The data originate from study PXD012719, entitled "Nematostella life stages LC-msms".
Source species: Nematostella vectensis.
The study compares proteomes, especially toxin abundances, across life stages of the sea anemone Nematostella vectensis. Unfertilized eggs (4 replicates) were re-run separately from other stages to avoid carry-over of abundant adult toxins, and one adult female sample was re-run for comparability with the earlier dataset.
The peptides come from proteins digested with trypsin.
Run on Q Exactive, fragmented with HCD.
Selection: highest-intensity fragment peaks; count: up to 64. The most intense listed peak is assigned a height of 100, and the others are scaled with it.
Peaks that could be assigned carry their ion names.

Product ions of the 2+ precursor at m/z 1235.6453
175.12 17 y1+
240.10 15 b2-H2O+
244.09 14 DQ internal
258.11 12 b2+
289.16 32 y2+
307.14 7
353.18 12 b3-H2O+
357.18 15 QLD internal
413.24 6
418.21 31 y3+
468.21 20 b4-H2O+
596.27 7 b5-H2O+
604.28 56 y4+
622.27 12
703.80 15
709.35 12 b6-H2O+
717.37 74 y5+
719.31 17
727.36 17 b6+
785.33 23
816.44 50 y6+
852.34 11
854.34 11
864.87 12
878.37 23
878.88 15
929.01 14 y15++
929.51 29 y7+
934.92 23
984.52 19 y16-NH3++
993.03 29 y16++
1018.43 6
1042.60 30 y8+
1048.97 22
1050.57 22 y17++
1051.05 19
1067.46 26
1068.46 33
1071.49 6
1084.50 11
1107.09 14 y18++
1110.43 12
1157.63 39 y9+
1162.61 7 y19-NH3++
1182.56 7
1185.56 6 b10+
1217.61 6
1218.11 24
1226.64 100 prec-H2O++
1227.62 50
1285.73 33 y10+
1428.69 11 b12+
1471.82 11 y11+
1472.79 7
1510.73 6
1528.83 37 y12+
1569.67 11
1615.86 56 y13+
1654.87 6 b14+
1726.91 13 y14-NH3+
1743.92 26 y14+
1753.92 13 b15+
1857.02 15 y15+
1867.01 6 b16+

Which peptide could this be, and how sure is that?
EQLDQLQSGWKDLLVLWENR (confidence 0.99)

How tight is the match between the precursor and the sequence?
Theoretical m/z 1235.6399; mass error +4.4 ppm.

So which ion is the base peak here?
At m/z 1226.64 the ion is prec-H2O++, which denotes the whole peptide after loss of water.